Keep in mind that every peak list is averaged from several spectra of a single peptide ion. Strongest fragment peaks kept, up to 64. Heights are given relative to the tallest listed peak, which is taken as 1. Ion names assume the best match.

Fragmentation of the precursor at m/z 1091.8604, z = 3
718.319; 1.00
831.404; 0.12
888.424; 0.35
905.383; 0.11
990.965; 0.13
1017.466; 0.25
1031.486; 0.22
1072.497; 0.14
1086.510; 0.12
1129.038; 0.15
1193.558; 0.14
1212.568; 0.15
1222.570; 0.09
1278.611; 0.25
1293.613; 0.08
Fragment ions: 718.319 (y6), 831.404 (y7), 888.424 (y8), 1017.466 (y9), 1293.613 (y11), 1031.486 (y19++), 905.383 (b9), 1212.568 (b12), 990.965 (b20++), 1072.497 (b21++), 1129.038 (b22++), 1193.558 (b23++), 1278.611 (b25++)
Top hit: GMGYGGRPEPPLPPDASSTLYIEGLPANC[+57.0215]TR
ID confidence: 0.90
Chemical formula: C142H221N39O46S2; Cleavages seen: 8 of 30; Protein: Protein MATERNALLY EXPRESSED GENE 5 (MEG5, Q6JB11); Taxon: Zea mays

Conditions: Taxonomy: Zea mays. Frag. method: CID.